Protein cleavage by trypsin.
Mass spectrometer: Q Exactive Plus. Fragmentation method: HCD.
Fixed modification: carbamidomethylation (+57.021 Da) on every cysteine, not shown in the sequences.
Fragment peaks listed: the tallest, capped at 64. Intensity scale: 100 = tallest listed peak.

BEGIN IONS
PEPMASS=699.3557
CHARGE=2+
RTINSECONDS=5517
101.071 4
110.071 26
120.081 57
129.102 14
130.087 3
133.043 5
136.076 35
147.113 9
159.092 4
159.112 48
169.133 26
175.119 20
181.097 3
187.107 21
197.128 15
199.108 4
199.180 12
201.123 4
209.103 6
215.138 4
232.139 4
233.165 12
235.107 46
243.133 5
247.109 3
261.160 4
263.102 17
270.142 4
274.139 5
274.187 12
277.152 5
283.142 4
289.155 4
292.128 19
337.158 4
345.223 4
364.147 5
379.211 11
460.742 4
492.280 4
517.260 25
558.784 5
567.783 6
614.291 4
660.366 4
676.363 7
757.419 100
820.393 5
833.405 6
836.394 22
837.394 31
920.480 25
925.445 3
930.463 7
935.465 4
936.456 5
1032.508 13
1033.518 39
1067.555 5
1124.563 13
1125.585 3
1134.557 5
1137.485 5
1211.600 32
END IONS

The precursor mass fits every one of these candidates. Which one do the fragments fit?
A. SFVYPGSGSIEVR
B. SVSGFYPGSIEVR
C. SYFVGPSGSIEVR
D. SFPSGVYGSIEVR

B, that is, SVSGFYPGSIEVR.

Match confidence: very high, 99%
Peaks accounted for:
120.081: imm(F)
136.076: imm(Y)
159.112: a2
175.119: y1
187.107: b2
201.123: internal-SI
215.138: internal-IE-CO
243.133: internal-IE
274.139: b3
274.187: y2
292.128: internal-SGF
379.211: y7++
460.742: y8++
660.366: y6
757.419: y7
920.480: y8
1067.555: y9
1124.563: y10
1211.600: y11